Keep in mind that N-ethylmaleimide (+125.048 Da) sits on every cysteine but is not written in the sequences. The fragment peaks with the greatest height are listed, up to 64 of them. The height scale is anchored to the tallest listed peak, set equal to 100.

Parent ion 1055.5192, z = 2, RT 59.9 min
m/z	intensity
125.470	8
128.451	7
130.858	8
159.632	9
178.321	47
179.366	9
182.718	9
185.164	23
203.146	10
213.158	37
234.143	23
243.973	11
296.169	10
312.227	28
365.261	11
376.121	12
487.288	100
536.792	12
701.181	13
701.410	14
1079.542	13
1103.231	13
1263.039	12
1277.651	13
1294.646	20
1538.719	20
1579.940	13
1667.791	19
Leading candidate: LVVMEDENTSYQTIGPVSK
Confidence: 90%
Modified residues: none; Formula: C91H148N22O33S; Calculated mass: 2109.0300 Da; Mass error: -2.9 ppm; Intensity explained: 56%; Backbone bonds with an ion: 8 of 18; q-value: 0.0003; Order not shown by the fragments: L1-V2, D6-E7, N8-Q12, T13-I14, G15-V17, S18-K19
Fragment ions:
- 487.288: y5
- 213.158: b2
- 312.227: b3
- 234.143: y2
- 185.164: a2
- 1538.719: y14
- 1294.646: y12
- 1667.791: y15
- 701.410: y7
- 1277.651: y12-NH3

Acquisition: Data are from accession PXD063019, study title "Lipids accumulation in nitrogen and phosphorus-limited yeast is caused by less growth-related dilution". Species listed for the study: Yarrowia lipolytica and Rhodotorula toruloides. Recorded for this sample: strain: IFO0880; material: cells; method: label-free data-dependent acquisition, Orbitrap Fusion Lumos. Proteins were cut into peptides with trypsin. The experiment used HCD for fragmentation.